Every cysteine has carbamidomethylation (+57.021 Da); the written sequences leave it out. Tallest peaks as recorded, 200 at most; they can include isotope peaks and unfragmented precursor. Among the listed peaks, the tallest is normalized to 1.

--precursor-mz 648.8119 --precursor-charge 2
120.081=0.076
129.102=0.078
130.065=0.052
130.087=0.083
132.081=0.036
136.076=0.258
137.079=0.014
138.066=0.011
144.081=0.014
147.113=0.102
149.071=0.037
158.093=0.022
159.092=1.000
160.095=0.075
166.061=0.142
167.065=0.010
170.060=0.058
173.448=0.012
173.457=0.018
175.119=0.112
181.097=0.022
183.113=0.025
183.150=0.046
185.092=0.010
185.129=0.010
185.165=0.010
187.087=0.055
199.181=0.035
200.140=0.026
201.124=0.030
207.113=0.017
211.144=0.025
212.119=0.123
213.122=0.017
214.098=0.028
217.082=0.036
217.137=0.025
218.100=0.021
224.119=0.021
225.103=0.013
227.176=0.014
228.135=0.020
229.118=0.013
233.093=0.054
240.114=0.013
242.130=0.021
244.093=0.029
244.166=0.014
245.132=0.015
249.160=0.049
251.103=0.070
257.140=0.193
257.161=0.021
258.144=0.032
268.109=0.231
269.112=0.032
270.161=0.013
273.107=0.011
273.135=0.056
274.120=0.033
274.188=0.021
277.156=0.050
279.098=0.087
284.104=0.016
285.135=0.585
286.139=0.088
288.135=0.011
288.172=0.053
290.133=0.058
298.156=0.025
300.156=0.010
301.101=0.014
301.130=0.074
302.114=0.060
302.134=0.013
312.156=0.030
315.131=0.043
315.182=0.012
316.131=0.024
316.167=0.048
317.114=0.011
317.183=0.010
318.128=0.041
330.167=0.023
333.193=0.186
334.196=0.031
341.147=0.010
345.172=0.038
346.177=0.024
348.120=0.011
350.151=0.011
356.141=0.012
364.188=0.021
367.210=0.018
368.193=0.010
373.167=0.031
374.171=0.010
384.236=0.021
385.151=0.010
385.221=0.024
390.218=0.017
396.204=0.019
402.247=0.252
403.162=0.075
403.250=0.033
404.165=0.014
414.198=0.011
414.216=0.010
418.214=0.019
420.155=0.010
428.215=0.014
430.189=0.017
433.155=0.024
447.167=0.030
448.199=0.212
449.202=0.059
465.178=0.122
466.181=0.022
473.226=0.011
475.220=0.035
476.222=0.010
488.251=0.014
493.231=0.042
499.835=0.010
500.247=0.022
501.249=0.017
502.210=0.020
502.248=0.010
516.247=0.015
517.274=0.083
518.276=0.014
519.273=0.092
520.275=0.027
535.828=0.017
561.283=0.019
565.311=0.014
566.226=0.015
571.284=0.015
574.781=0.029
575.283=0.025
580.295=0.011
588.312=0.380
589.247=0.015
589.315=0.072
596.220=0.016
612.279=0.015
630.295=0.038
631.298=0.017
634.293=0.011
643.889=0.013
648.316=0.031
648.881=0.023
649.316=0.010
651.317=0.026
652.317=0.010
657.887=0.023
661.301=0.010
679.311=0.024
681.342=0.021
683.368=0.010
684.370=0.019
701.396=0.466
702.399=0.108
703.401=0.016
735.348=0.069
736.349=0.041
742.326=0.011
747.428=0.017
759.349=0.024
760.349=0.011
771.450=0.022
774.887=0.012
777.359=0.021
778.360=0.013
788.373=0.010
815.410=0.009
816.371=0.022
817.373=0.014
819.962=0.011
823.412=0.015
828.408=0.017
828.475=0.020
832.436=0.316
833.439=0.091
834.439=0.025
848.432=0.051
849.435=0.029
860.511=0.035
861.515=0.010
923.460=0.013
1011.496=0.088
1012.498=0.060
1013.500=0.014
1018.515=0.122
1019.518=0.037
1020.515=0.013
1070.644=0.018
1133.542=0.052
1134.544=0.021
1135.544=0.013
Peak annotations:
imm. Y: 136.08
imm. Y 13C: 137.08
y1-NH3+: 158.09
imm. W: 159.09
imm. W 13C: 160.10
y1+: 175.12
int(IA): 185.13
int(QV-CO): 200.14
int(MI-CO): 217.14
int(QV): 228.14
int(DQ): 244.09
int(MI): 245.13
a2+: 251.10
y2-NH3+: 257.16
int(DW-CO): 274.12
y2+: 274.19
b2+: 279.10
int(WM-CO): 290.13
int(IAD): 300.16
int(DW): 302.11
int(ADQ): 315.13
int(WM): 318.13
y3-H2O+: 384.24
y3-NH3+: 385.22
y3+: 402.25
y3+ 13C: 403.25
int(ADQV): 414.20
int(IADQ): 428.22
int(DWM): 433.16
b3-H2O+: 447.17
b3+: 465.18
b3+ 13C: 466.18
y4-NH3+: 500.25
int(WMIA): 502.25
y4+: 517.27
y4+ 13C: 518.28
y5-NH3+: 571.28
y5+: 588.31
y5+ 13C: 589.32
b4+: 596.22
y6-NH3+: 684.37
y6+: 701.40
y6+ 13C: 702.40
y6+ 13C2: 703.40
y7-NH3+: 815.41
y7+: 832.44
y7+ 13C: 833.44
y7+ 13C2: 834.44
y8+: 1018.52
y8+ 13C: 1019.52
y8+ 13C2: 1020.52
y9+: 1133.54
y9+ 13C: 1134.54
y9+ 13C2: 1135.54
Rank 1: YDWMIADQVR
Match confidence: 90%
Chemical formula: C58H85N15O17S | Monoisotopic mass: 1295.5969 Da | Mass error: +9.5 ppm | Intensity explained: 46% | Observed mass: 1295.609 Da | Residues whose order the peaks leave open: none

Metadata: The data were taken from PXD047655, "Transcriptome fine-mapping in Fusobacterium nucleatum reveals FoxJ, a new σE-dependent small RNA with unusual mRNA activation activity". Sample source (organism): Fusobacterium nucleatum subsp. nucleatum ATCC 23726. Gel band excision with in-gel trypsin digestion, or reduction/alkylation, acetone precipitation, Lys-C/trypsin digestion of total protein; nanoLC-MS/MS on Orbitrap Fusion ETD with EASY-nLC 1000; MaxQuant label-free quantification. Protein digestion was performed with trypsin. The instrument in this experiment was Orbitrap Fusion; ions were fragmented by HCD.